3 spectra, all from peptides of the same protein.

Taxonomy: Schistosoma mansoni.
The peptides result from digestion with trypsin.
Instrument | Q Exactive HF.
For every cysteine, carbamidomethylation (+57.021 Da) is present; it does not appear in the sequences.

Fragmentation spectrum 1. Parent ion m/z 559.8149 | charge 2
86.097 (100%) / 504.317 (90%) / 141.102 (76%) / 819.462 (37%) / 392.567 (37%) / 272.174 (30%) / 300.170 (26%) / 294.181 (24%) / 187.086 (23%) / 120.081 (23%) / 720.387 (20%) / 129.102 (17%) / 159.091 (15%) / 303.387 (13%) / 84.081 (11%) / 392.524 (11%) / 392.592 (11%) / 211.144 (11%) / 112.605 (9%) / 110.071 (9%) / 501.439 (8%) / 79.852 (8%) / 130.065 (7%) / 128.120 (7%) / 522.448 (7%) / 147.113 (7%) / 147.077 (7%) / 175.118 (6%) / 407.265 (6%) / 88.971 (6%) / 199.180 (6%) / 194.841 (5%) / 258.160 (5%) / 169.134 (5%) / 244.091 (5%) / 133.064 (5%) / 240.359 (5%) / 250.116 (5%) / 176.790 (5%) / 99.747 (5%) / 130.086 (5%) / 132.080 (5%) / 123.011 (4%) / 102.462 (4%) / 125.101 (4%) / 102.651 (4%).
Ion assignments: 147.113 y1; 294.181 y2; 407.265 y3; 504.317 y4; 720.387 y6; 819.462 y7; 300.170 b2; 129.102 y1-18; 130.086 y1-17; 272.174 a2; 211.144 PL internal; 84.081 immonium K-17; 86.097 immonium L/I; 120.081 immonium F; 159.091 immonium W
Candidate sequences:
#1 LWVTDPLFK (99%)

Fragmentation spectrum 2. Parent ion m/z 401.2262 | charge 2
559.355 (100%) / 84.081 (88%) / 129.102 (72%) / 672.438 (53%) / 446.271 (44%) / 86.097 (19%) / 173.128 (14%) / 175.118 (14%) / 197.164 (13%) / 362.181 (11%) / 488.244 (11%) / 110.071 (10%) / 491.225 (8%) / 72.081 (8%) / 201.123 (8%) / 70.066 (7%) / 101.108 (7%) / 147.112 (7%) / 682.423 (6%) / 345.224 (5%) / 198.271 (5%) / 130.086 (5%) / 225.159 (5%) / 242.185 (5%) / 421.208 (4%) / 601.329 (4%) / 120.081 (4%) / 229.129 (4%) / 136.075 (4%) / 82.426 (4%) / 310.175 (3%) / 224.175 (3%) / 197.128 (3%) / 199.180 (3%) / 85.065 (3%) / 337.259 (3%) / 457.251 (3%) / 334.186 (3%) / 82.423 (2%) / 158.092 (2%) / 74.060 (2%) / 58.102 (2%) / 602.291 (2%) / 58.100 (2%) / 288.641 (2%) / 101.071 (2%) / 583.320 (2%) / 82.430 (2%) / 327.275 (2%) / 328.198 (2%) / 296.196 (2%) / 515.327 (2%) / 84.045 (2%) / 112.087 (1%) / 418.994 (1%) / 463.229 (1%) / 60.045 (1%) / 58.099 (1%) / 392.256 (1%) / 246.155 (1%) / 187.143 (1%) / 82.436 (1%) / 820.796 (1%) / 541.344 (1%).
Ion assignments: 175.118 y1; 488.244 y4; 601.329 y5; 201.123 b2; 158.092 y1-17; 583.320 y5-18; 296.196 b3-18; 74.060 a1; 173.128 a2; 60.045 immonium S; 70.066 immonium P; 72.081 immonium V; 84.045 immonium E-18; 86.097 immonium L/I; 112.087 immonium R-17
Candidate sequences:
#1 TVLPSER (90%)
Probably mixed in: KLITVAR/2 at m/z 400.77, with 242.185 b2; 246.155 y2; 345.224 y3; 446.271 y4; 559.355 y5; 672.438 y6

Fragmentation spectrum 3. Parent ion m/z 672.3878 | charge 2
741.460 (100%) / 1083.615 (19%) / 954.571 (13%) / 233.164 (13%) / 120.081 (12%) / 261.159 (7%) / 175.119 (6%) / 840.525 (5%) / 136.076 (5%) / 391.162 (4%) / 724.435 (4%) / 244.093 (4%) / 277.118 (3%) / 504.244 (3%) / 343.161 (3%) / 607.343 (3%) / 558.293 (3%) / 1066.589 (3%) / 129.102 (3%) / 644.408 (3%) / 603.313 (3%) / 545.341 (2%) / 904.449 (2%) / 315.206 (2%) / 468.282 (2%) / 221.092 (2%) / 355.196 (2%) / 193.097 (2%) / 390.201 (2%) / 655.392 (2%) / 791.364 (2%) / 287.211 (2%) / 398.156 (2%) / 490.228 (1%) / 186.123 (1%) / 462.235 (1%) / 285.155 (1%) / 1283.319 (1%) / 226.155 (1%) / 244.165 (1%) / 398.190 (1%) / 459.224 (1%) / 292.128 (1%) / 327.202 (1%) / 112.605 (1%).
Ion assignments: 175.119 y1; 545.341 y5; 644.408 y6; 741.460 y7; 840.525 y8; 954.571 y9; 1083.615 y10; 261.159 b2; 390.201 b3; 504.244 b4; 603.313 b5; 724.435 y7-17; 1066.589 y10-17; 233.164 a2; 244.093 EN internal; 277.118 FE internal; 343.161 ENV internal; 355.196 PVTG internal; 391.162 FEN internal; 468.282 PVTGI internal; 490.228 FENV internal; 120.081 immonium F
Candidate sequences:
#1 LFENVPVTGIVR (99%)

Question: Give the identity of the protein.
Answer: Transmembrane protein (A0A3Q0KSY7).

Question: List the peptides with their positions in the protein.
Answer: TVLPSER (78-84), LFENVPVTGIVR (293-304), LWVTDPLFK (544-552).

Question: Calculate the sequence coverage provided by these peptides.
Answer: The covered part amounts to 28 of 564 residues (5%).